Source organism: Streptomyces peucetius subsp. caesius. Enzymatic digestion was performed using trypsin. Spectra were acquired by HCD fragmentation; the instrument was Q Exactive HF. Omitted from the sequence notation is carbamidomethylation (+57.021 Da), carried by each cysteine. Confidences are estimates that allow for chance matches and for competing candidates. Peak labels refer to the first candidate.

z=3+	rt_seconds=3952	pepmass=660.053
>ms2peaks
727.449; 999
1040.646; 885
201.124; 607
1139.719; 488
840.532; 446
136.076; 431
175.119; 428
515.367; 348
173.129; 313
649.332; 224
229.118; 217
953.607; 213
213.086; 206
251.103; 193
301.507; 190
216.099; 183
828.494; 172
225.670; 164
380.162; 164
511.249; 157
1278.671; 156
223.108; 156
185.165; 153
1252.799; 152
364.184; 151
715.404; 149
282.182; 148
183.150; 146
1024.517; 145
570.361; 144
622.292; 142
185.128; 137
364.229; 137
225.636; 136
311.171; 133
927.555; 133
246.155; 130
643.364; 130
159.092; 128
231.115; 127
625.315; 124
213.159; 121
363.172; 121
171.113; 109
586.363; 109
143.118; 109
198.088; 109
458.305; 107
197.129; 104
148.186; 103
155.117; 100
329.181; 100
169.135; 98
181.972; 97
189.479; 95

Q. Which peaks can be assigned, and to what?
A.
727.449  y(6)
1040.646  y(9)
201.124  b(2)
1139.719  y(10)
840.532  y(7)
136.076  Y immonium
175.119  y(1)
515.367  y(4)
173.129  a(2)
953.607  y(8)
213.086  int(PD)
251.103  int(SY)
216.099  int(SQ)
223.108  int(SY-CO)
185.165  int(LV-CO)
1252.799  y(11)
570.361  y(10)++
364.229  y(6)++
311.171  b(3)-H2O
213.159  int(LV)
198.088  int(SQ-H2O)
329.181  b(3)

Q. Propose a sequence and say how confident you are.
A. LSQFSYLVSLLPDKIVR - confident, 99%

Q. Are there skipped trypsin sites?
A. 1 altogether: after K14.